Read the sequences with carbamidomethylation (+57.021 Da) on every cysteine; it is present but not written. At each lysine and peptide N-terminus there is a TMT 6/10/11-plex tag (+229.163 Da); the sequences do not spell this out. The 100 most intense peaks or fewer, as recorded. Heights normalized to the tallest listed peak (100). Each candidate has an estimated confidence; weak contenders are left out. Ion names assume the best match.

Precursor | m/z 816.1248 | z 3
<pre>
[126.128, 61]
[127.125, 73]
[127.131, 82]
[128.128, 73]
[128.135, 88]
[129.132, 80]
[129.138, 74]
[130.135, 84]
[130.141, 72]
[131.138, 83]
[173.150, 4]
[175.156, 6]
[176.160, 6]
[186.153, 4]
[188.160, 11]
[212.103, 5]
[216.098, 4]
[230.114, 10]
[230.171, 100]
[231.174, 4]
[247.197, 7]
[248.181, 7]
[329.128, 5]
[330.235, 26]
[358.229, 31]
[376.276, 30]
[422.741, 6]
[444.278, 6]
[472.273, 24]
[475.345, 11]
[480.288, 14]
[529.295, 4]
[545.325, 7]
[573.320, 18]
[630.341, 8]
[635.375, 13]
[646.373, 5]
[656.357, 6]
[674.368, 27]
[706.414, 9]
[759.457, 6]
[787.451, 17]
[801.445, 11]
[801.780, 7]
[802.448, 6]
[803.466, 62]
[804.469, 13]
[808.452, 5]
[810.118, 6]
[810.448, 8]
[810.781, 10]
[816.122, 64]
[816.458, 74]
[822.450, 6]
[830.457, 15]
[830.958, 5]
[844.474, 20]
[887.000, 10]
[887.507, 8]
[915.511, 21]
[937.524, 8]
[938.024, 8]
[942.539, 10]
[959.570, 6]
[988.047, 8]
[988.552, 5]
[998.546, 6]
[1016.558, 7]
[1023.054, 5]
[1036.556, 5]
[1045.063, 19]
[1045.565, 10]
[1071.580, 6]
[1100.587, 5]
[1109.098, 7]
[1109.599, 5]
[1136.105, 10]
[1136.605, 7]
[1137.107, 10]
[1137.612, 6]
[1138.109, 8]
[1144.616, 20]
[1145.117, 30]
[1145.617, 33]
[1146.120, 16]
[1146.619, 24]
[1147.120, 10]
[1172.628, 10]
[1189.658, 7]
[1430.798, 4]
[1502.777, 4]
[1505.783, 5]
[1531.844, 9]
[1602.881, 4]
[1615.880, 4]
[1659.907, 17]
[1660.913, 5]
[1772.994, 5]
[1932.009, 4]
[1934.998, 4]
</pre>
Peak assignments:
mz,ion
376.28,y1+ +K
475.35,y2+ +V
635.38,y3+ +C
706.41,y4+ +A
803.47,y5+ +P
959.57,y6+ +R
480.29,y6++
1189.66,y8+ +TE
1430.80,y10+ +QL
1531.84,y11+ +T
1602.88,y12+ +A
1659.91,y13+ +G
830.46,y13++
1772.99,y14+ +L
887.00,y14++
937.52,y15++ +T
988.05,y16++ +T
1045.06,y17++ +N
358.23,b1+ +Q
472.27,b2+ +N
573.32,b3+ +T
674.37,b4+ +T
787.45,b5+ +L
844.47,b6+ +G
915.51,b7+ +A
1016.56,b8+ +T
1144.62,b9+ +Q
822.45,b13++
942.54,y6-NH3+
1071.58,y7-NH3+
1172.63,y8-NH3+
1036.56,y17-NH3++
656.36,b4-H2O+
998.55,b8-H2O+
330.24,a1+
444.28,a2+
545.33,a3+
646.37,a4+
759.46,a5+
810.12,precursor-H2O+++
816.12,precursor+++
212.10,internal TQ-H2O
216.10,internal NT
230.11,internal TQ
329.13,internal PAC
230.17,whole tag
126.13,reporter ion
127.13,reporter ion
127.13,reporter ion
128.13,reporter ion
128.14,reporter ion
129.13,reporter ion
129.14,reporter ion
130.14,reporter ion
130.14,reporter ion
131.14,reporter ion
231.17,whole tag isotope
804.47,y5+ isotope
810.45,precursor-H2O+++ isotope
810.78,precursor-H2O+++ 2nd isotope
816.46,precursor+++ isotope
830.96,y13++ isotope
887.51,y14++ isotope
938.02,y15++ isotope
988.55,y16++ isotope
1045.57,y17++ isotope
1660.91,y13+ isotope
Proposed sequence: QNTTLGATQLTERPACVK
ID confidence: secure
Elemental formula: C98[13C]8H182N28[15N]2O33S
Calculated monoisotopic mass: 2445.3415 Da
Error: +4.5 ppm
Explained intensity: 85%
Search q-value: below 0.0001
From protein: Phosphatidylinositol 4-kinase alpha (Pi4ka, E9Q3L2)
Organism: Mus musculus
Order not fixed by the main ion series: T11-E12

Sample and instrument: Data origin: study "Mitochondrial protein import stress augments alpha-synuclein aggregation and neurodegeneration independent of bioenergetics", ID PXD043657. The sample is from Mus musculus. The sample: material: spinal cord, Triton X-100 insoluble fraction; extract: 0.5% Triton X-100 insoluble fraction. Cleaved with trypsin. MS used: Orbitrap Fusion Lumos.